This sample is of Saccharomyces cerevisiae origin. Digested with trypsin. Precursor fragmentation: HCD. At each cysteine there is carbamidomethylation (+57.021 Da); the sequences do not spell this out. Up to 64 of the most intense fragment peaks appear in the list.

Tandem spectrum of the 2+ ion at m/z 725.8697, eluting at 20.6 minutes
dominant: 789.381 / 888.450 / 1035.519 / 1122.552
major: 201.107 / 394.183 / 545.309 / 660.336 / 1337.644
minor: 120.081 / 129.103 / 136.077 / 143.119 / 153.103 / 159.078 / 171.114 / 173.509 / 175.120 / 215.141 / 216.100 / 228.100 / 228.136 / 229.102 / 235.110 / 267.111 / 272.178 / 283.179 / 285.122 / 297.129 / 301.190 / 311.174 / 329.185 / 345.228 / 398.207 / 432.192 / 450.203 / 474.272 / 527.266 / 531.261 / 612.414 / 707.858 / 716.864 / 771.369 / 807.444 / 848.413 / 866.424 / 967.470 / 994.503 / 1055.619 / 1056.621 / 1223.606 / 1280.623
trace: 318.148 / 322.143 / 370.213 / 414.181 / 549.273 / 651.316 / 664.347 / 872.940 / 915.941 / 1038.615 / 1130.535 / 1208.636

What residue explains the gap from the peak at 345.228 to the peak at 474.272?
The peaks are 129.044 apart, matching glutamate (E) with residue mass 129.043.

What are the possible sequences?
1) IGGTSFVEDAEGLR - 0.99

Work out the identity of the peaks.
175.120: y(1), 345.228: y(3), 474.272: y(4), 545.309: y(5), 660.336: y(6), 789.381: y(7), 888.450: y(8), 1035.519: y(9), 1122.552: y(10), 1223.606: y(11), 1280.623: y(12), 1337.644: y(13), 171.114: b(2), 228.136: b(3), 329.185: b(4), 771.369: y(7)-H2O, 153.103: b(2)-H2O, 311.174: b(4)-H2O, 398.207: b(5)-H2O, 143.119: a(2), 301.190: a(4), 716.864: precursor-H2O 2+, 159.078: int. GT, 216.100: int. GGT, 235.110: int. SF, 120.081: imm F